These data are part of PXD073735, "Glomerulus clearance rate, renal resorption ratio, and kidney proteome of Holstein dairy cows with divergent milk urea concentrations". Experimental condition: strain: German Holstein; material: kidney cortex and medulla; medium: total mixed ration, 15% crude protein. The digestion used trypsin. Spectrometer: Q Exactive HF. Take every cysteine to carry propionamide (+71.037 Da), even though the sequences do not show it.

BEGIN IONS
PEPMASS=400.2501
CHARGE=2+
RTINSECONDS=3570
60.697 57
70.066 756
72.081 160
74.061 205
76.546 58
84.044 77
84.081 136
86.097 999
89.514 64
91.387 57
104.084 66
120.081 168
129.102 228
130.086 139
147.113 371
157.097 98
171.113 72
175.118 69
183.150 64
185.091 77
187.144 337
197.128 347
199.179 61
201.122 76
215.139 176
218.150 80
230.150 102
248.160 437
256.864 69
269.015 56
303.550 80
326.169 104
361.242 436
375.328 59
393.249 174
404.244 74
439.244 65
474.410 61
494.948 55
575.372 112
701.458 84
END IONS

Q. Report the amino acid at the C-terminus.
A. Lysine, i.e. K.

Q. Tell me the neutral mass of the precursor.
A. That works out to 798.486 Da: (m/z − 1.00728) × 2.

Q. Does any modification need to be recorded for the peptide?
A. Yes - cyclisation to pyroglutamate on the N-terminus.

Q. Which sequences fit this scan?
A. (pyro)-QITIITK
Chance of being right: 95%
Alternative assignments: ELPVLTK, probability 5%
Different peptides fit this precursor.

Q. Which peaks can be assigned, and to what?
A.
mz,ion
74.061,imm(T)
84.044,a1
84.081,imm(K-NH3)
86.097,imm(L/I)
129.102,y1-H2O
130.086,y1-NH3
147.113,y1
187.144,internal IT-CO
197.128,a2
215.139,internal IT
230.150,y2-H2O
248.160,y2
326.169,b3
361.242,y3
575.372,y5

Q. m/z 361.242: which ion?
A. The ion y3 gives the peak at m/z 361.242; it corresponds to the last 3 residues (ITK), charge 1+.